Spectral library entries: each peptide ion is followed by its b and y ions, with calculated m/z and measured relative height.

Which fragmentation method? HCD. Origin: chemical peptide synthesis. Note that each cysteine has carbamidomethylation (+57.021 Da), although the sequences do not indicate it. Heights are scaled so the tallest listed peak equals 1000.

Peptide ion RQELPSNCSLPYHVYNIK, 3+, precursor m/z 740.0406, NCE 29
147.113[170] (y1)
260.197[70] (y2)
285.167[20] (b2)
356.193[10] (b6++)
374.240[50] (y3)
387.219[150] (y6++)
413.214[80] (b7++)
414.210[100] (b3)
468.751[40] (y7++)
493.230[160] (b8++)
517.277[470] (y8++)
527.294[620] (b4)
536.746[40] (b9++)
537.303[200] (y4)
573.819[60] (y9++)
593.288[20] (b10++)
617.335[20] (y10++)
624.346[20] (b5)
636.372[140] (y5)
641.814[30] (b11++)
697.350[60] (y11++)
711.378[150] (b6)
773.430[220] (y6)
791.875[130] (b13++)
825.421[230] (b7)
841.409[100] (b14++)
846.414[30] (y14++)
922.941[50] (b15++)
936.494[110] (y7)
979.963[160] (b16++)
985.452[50] (b8)
1031.507[20] (y17++)
1033.547[1000] (y8)
1036.505[50] (b17++)
1072.484[280] (b9)
1146.631[80] (y9)
1185.568[310] (b10)
1233.663[80] (y10)
1393.693[30] (y11)
1445.684[40] (b12)
1594.768[20] (y13)

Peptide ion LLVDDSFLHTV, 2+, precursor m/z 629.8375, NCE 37
110.071[560] (Imm-H)
118.086[10] (y1)
219.134[90] (y2)
227.175[1000] (b2)
352.192[80] (y6++)
356.193[760] (y3)
469.277[110] (y4)
616.345[50] (y5)
703.377[110] (y6)
818.404[100] (y7)
933.431[270] (y8)
1032.500[240] (y9)
1145.584[40] (y10)

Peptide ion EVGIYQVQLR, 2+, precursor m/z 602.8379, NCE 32
175.119[70] (y1)
229.118[90] (b2)
286.140[180] (b3)
288.203[50] (y2)
399.224[40] (b4)
403.730[50] (y6++)
416.262[150] (y3)
515.330[260] (y4)
643.389[360] (y5)
789.414[50] (b7)
806.452[1000] (y6)
919.536[60] (y7)
976.557[530] (y8)

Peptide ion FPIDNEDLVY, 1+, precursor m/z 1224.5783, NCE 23
358.213[10] (b3)
473.239[40] (b4)
587.282[30] (b5)
716.325[130] (b6)
752.346[20] (y6)
831.352[190] (b7)
867.373[20] (y7)
944.436[320] (b8)
1043.504[1000] (b9)
1077.510[30] (y9)

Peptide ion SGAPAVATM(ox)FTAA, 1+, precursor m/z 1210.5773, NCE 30
384.188[720] (b5)
483.256[1000] (b6)
554.293[800] (b7)
655.341[440] (b8)
657.291[250] (y6)
728.328[240] (y7)
802.376[380] (b9)
949.445[270] (b10)
995.487[370] (y10)

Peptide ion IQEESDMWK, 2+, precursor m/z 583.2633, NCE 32
147.113[194] (y1)
242.150[495] (b2)
290.133[32] (y4++)
333.192[495] (y2)
371.193[65] (b3)
464.233[290] (y3)
526.721[32] (y8++)
579.260[118] (y4)
666.292[312] (y5)
795.334[312] (y6)
924.377[1000] (y7)
1052.435[161] (y8)

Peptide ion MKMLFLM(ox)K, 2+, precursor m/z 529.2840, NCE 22
147.113[60] (y1)
260.143[410] (b2)
294.148[60] (y2)
391.183[150] (b3)
407.232[60] (y3)
463.764[230] (y7++)
504.267[100] (b4)
554.301[190] (y4)
651.336[40] (b5)
667.385[250] (y5)
764.420[30] (b6)
798.425[1000] (y6)
911.455[60] (b7)
926.520[90] (y7)

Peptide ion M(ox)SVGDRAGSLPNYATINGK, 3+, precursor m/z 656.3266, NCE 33
147.113[400] (y1)
204.134[700] (y2)
235.075[475] (b2)
318.177[938] (y3)
334.143[350] (b3)
431.261[350] (y4)
439.195[213] (b9++)
489.256[975] (y9++)
495.737[38] (b10++)
532.309[837] (y5)
544.264[75] (b11++)
603.346[950] (y6)
731.394[137] (y14++)
766.409[812] (y7)
817.418[513] (y16++)
866.952[312] (y17++)
877.383[750] (b9)
880.452[650] (y8)
910.469[162] (y18++)
977.505[850] (y9)
990.467[1000] (b10)
1201.563[75] (b12)

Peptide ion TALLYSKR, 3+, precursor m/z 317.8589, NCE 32
173.092[100] (b2)
175.119[770] (y1)
277.158[80] (y4++)
303.214[80] (y2)
333.700[70] (y5++)
390.246[460] (y3)
553.309[1000] (y4)
666.393[550] (y5)

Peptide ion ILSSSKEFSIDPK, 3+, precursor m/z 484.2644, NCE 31
147.113[100] (y1)
227.175[120] (b2)
244.166[1000] (y2)
359.193[20] (y3)
525.777[20] (y9++)
559.309[30] (y5)
569.293[30] (y10++)
612.809[220] (y11++)
669.351[110] (y12++)
706.377[40] (y6)
835.420[40] (y7)
1050.547[20] (y9)

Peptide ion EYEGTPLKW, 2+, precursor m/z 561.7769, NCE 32
205.097[280] (y1)
272.168[100] (y4++)
293.113[230] (b2)
333.192[850] (y2)
351.203[30] (y6++)
422.156[20] (b3)
446.276[100] (y3)
543.329[1000] (y4)
580.225[40] (b5)
644.377[100] (y5)
701.398[400] (y6)
830.441[420] (y7)
993.504[40] (y8)